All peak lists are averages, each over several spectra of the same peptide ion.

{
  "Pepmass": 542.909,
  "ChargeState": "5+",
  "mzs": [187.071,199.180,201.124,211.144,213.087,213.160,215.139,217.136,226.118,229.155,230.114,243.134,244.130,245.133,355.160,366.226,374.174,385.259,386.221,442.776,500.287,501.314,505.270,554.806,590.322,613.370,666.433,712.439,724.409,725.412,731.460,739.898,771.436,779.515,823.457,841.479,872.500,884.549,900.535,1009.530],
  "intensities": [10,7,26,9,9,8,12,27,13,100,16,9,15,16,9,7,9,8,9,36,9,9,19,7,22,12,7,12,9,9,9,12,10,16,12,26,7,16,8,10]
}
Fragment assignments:
ion	m/z
y8	823.457
y9	1009.530
y9++	505.270
y10++	554.806
y11++	590.322
y14++	739.898
b2	201.124
b7	779.515
int(SAA)	230.114
int(PQE)	355.160
Putative IDs:
1. LSLLRPVPQEVDAIAVWGHRPSAAK (prob. 90%)
PTMs: none | Calculated mass: 2709.5079 Da | Intensity explained: 25% | Residues whose order the peaks leave open: L1-S2, L3-V7, P8-V11, D12-I14, G18-K25

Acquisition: The sample originates from Escherichia coli. These are HCD spectra.